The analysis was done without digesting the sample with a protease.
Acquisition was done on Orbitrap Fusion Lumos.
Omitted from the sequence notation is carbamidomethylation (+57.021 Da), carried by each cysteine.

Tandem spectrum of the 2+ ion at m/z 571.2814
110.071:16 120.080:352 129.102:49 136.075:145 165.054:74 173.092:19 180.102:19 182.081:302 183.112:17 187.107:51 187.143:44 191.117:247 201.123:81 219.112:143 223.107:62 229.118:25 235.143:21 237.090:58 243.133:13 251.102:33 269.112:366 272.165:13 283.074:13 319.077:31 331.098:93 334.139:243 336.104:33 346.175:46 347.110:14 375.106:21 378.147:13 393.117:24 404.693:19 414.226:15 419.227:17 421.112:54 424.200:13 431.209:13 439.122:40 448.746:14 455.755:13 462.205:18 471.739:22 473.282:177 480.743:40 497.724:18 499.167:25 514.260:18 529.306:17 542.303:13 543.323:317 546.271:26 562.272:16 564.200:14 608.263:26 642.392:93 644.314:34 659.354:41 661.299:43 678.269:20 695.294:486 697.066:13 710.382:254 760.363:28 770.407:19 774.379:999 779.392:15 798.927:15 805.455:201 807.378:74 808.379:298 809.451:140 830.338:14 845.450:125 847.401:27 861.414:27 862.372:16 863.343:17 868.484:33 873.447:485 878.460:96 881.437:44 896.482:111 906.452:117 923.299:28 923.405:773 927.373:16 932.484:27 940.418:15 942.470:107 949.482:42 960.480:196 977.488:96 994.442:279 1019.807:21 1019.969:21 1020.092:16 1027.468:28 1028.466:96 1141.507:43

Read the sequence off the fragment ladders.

A precursor at m/z 571.2814 with charge 2+ means a neutral mass of 1140.548 Da.

y ladder (C-terminus first), start = water + proton (19.018):
y1 182.081: +163.063 = Y
y2 269.112: +87.031 = S
y 881.437: +612.325 = a gap, left open
y 1028.466: +147.029 = M(+15.99)
Interval from the last y ion to the full peptide (MH+): 113.09 = L/I

Stepping through the b ions from the N-terminus, beginning from a proton (1.007):
b 546.271: +545.264 = a gap, left open
b 659.354: +113.083 = L/I
b 774.379: +115.025 = D
b 873.447: +99.068 = V
b 960.480: +87.033 = S
The whole peptide (MH+ - H2O) lies 163.06 above the last b ion, matching Y

Joining the ladders at b 546.271 and y 881.437: 285.15 = possibly E + R, or V + W (order not shown)

So far the sequence reads LM[Oxidation][gap 285.15]LDVSY, with masses in place of the unread parts. Leu and Ile weigh the same, so both are written L.

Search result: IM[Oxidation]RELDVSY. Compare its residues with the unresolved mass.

285.15 = RE (calculated 285.144)
Peptide mass: 1140.549 Da (calculated).

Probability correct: 0.99
Identified fragments: {"b(6)": 774.379, "b(7)": 873.447, "y(2)": 269.112, "y(1)": 182.081, "b(6)-CH4SO": 710.382, "b(8)": 960.480, "imm(Y)": 136.075, "b(7)-CH4SO": 809.451, "a(7)": 845.450, "b(8)-CH4SO": 896.482, "b(8)-H2O": 942.470, "y(8)": 1028.466, "y(7)": 881.437, "b(5)": 659.354, "b(8) 2+": 480.743, "y(2)-H2O": 251.102, "a(8)": 932.484, "b(4)": 546.271, "b(8)-H2O 2+": 471.739, "int RELD": 514.260, "p-H2O 2+": 562.272}